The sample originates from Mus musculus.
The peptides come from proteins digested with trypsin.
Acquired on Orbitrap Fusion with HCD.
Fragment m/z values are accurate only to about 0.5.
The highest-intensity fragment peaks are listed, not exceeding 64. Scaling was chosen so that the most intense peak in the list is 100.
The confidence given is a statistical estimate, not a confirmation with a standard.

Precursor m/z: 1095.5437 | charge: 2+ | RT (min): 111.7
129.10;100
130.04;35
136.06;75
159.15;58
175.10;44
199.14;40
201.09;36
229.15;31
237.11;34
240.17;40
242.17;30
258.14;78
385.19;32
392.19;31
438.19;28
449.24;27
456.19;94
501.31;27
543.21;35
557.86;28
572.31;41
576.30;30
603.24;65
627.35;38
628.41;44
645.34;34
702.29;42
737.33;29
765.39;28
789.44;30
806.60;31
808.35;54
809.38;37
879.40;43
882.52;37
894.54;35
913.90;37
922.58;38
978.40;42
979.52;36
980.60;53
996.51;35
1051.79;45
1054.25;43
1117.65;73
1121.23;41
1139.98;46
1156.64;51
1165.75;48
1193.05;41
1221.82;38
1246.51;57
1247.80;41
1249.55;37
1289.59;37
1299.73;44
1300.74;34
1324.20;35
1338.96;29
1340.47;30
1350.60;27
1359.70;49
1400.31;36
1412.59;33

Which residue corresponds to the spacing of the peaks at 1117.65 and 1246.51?
A residue mass of 129.04, that of glutamate (E), matches the observed gap of 128.86.

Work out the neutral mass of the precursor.
The calculation (m/z − 1.00728) × 2 returns 2189.073 Da.

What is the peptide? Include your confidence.
(-17.03)-QSGEAFVELESEDDVKLALK (firm, 99%)

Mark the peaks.
ion	m/z
y1-H2O	129.10
b5	456.19
y10	1117.65
b6	603.24
y11	1246.51
y12	1359.70
b7	702.29
y5	572.31
b2	199.14
b12	1289.59
y18++	996.51
b4	385.19
y2-H2O	242.17
b5-H2O	438.19